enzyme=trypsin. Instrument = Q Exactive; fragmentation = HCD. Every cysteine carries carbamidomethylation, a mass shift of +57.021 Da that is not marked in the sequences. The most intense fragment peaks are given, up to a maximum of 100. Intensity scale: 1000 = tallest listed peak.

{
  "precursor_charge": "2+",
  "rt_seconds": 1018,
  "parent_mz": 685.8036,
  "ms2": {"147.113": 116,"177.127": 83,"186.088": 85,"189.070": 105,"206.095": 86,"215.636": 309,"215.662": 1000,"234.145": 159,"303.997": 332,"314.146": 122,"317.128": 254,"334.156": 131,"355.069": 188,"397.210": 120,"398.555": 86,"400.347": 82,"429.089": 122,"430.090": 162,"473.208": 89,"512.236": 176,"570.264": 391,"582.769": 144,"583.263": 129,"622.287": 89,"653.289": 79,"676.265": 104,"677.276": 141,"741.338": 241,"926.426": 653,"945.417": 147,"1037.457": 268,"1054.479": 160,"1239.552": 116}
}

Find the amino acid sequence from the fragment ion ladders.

The 2+ precursor ion, m/z 685.8036, has neutral mass 1369.593 Da.

y ions: C-terminus first, starting mass water plus a proton (19.018):
y1 147.113: +128.095 = K
y2 234.145: +87.032 = S
y3 397.210: +163.065 = Y
y4 512.236: +115.026 = D
y6 741.338: +229.102 = a gap consistent with Q + T
y8 926.426: +185.088 = a gap consistent with A + N, or G + Q
y9 1054.479: +128.053 = Q
y11 1239.552: +185.073 = a gap consistent with A + N, or G + Q
Intact peptide (MH+) less the final y ion: 131.05 = M

Stepping through the b ions from the N-terminus, beginning from a proton (1.007):
b2 189.070: +188.063 = a gap consistent with G + M, or S + T
b3 317.128: +128.058 = Q

Across the two ladders, b 189.070 to the complement of y 1239.552: 57.01 = G

That gives MGQQ[185.088][229.102]DYSK; these steps do not settle the rest.

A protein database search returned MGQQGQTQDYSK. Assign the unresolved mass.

- GQ: calculated 185.080, observed 185.088
- TQ: calculated 229.106, observed 229.102
Peptide mass: 1369.593 Da (calculated).

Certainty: 99%
Labelled peaks: 147.113 is y1, 234.145 is y2, 397.210 is y3, 512.236 is y4, 741.338 is y6, 926.426 is y8, 1054.479 is y9, 1239.552 is y11, 189.070 is b2, 317.128 is b3, 622.287 is y5-H2O, 1037.457 is y9-NH3, 582.769 is y10-H2O^2+, 583.263 is y10-NH3^2+, 186.088 is internal GQ, 314.146 is internal GQQ